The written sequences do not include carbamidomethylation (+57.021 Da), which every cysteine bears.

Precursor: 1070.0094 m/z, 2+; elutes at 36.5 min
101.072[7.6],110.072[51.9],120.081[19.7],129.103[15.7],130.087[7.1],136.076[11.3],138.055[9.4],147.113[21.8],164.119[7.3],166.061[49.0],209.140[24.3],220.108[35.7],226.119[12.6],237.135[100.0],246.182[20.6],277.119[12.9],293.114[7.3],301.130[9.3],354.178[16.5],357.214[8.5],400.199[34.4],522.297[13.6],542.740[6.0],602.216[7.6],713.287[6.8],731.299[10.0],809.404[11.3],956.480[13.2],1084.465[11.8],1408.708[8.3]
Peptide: VHYEDSPQQVFSAEFEVK [0.99]
PTMs: none
Explained intensity: 81%
Cleavages seen: 9 of 17
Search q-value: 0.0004
Source protein: Complement C3 (C3, A0A9L0RG95)
Protein's organism: Equus caballus
Marked peaks: 147.113 y(1); 246.182 y(2); 522.297 y(4); 809.404 y(7); 956.480 y(8); 1408.708 y(12); 237.135 b(2); 400.199 b(3); 731.299 b(6); 1084.465 b(9); 542.740 b(9)^2; 129.103 y(1)-H2O; 130.087 y(1)-NH3; 357.214 y(3)-H2O; 713.287 b(6)-H2O; 209.140 a(2); 226.119 PQ internal; 277.119 EF internal; 293.114 YE internal; 301.130 HY internal; 354.178 PQQ internal; 101.072 imm Q; 110.072 imm H; 120.081 imm F; 136.076 imm Y

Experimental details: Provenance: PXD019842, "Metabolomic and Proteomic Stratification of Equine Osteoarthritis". The sample under study is from Equus caballus. Conditions of this sample: material: synovial fluid; extract: native (no depletion). For digestion, trypsin was used. What were the spectra measured on? Q Exactive.